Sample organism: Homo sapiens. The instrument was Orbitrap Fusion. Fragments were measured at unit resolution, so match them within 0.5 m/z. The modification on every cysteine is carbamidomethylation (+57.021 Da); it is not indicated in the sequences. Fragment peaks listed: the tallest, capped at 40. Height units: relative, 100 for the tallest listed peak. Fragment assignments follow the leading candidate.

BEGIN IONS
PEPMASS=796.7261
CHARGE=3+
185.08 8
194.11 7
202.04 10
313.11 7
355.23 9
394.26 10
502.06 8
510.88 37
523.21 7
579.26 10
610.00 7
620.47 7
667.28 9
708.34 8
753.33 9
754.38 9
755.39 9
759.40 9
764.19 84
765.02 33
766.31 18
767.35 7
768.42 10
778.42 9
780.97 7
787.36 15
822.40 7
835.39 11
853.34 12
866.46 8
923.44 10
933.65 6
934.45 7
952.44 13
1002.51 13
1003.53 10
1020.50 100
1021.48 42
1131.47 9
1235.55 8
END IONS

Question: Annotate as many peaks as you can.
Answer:
y3	355.23
y5	579.26
y6	708.34
y7	822.40
y8	923.44
y9	1020.50
y9²⁺	510.88
y11	1235.55
y14²⁺	768.42
y18²⁺	933.65
b4	394.26
b5	523.21
b7	667.28
b8	766.31
b9	853.34
b10	952.44
y9-H2O	1002.51
y10-NH3	1131.47
y14-H2O²⁺	759.40
b9-H2O	835.39
b10-H2O	934.45
b8 13C	767.35
y9 13C	1021.48

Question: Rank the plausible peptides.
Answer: AGK[Label:13C(6)15N(2)]EESGVSVSNSQPTNESHSIK[Label:13C(6)15N(2)]
Estimated probability: 99%

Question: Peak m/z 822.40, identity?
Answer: Ion: y7. m/z: 822.40. Corresponds to the last 7 residues (NESHSIK), charge 1+.

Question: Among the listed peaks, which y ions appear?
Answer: y3, y5, y6, y7, y8, y9, y11, y14 and y18.